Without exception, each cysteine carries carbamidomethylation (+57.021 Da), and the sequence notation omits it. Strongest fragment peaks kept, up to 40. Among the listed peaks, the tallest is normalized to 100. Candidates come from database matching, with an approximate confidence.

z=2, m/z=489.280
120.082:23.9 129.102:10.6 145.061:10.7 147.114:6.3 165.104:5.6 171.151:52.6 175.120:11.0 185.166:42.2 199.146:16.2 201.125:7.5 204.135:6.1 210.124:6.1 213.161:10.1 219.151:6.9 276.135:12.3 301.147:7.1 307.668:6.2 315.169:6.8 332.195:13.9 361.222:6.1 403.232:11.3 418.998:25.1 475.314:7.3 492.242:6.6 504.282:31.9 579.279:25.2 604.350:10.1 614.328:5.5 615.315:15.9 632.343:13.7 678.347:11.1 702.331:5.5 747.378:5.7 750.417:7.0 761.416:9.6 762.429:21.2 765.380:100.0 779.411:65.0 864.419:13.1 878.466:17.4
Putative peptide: VVFQTAQGK, probability 0.99
Modified residues: none | Molecular formula: C44H72N12O13 | Calculated monoisotopic mass: 976.5342 Da | Share of listed intensity explained: 44% | Measured neutral mass: 976.545 Da
Fragment annotation:
  120.082 immonium F
  129.102 y1-H2O
  147.114 y1
  171.151 a2
  199.146 b2
  204.135 y2
  276.135 FQ internal
  307.668 y6-H2O++
  315.169 y3-NH3
  332.195 y3
  403.232 y4
  504.282 y5
  614.328 y6-H2O
  615.315 y6-NH3
  632.343 y6
  779.411 y7

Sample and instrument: Digestion: trypsin. Note that the data were acquired on Orbitrap Fusion Lumos with HCD fragmentation.